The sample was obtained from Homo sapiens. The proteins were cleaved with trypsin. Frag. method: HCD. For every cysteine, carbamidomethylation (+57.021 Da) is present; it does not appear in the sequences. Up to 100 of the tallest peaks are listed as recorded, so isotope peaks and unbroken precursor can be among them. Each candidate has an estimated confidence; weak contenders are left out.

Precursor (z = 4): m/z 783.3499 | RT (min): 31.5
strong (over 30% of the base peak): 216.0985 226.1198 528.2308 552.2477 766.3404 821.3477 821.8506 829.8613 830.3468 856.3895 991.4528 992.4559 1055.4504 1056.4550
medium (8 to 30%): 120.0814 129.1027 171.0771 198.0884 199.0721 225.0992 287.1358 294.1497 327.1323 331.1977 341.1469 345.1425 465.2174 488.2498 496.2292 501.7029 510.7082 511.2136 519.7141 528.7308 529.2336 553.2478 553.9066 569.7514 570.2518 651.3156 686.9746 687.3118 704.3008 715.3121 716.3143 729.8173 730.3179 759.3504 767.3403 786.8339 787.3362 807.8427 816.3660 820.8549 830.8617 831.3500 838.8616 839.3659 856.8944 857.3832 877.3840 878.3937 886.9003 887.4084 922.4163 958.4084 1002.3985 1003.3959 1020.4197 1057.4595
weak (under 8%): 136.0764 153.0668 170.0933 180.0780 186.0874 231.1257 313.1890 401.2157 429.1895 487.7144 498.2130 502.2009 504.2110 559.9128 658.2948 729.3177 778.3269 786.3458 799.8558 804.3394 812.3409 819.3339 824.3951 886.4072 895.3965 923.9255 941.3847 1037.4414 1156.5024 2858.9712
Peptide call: QSEPSKHSGFSTSDNSIANTPQDYSGNM(+15.99)K
Estimated confidence: 90%
Formula: C128H196N38O52S
Mass error: +3.9 ppm
Share of listed intensity explained: 68%
Protein: Phosphatidylinositol-3-phosphate phosphatase MTMR7 (MTMR7, Q9Y216)
Residues: 559-587
Protein's organism: Homo sapiens
Precursor neutral mass: 3129.370 Da
Order not fixed by the main ion series: Q1-S2, P4-S16, A18-N19, G26-N27, M28-K29
Annotated peaks: 294.1497 = y2, 465.2174 = y4, 552.2477 = y5, 715.3121 = y6, 830.3468 = y7, 958.4084 = y8, 1055.4504 = y9, 528.2308 = y9++, 1156.5024 = y10, 216.0985 = b2, 345.1425 = b3, 838.8616 = b16++, 895.3965 = b17++, 129.1027 = y1-H2O, 401.2157 = y4-CH4SO, 488.2498 = y5-CH4SO, 651.3156 = y6-CH4SO, 766.3404 = y7-CH4SO, 812.3409 = y7-H2O, 941.3847 = y8-NH3, 991.4528 = y9-CH4SO, 1037.4414 = y9-H2O, 496.2292 = y9-CH4SO++, 519.7141 = y9-NH3++, 569.7514 = y10-H2O++, 877.3840 = y16-NH3++, 198.0884 = b2-H2O, 199.0721 = b2-NH3, 327.1323 = b3-H2O, 511.2136 = b5-H2O, 729.3177 = b14-H2O++, 729.8173 = b14-NH3++, 786.3458 = b15-H2O++, 786.8339 = b15-NH3++, 829.8613 = b16-H2O++, 886.4072 = b17-H2O++, 886.9003 = b17-NH3++, 922.4163 = b18-NH3++, 186.0874 = int AN, 225.0992 = int HS, 226.1198 = int PQ, 287.1358 = int ANT, 313.1890 = int PSK, 341.1469 = int PQD, 429.1895 = int HSGF, 504.2110 = int PQDY, 120.0814 = imm. F, 136.0764 = imm. Y, 528.7308 = y9++ iso1, 529.2336 = y9++ iso2, 553.2478 = y5 iso1, 716.3143 = y6 iso1, 767.3403 = y7-CH4SO iso1, 787.3362 = b15-NH3++ iso1, 831.3500 = y7 iso1, 839.3659 = b16++ iso1, 887.4084 = b17-NH3++ iso1, 992.4559 = y9-CH4SO iso1, 1056.4550 = y9 iso1, 1057.4595 = y9 iso2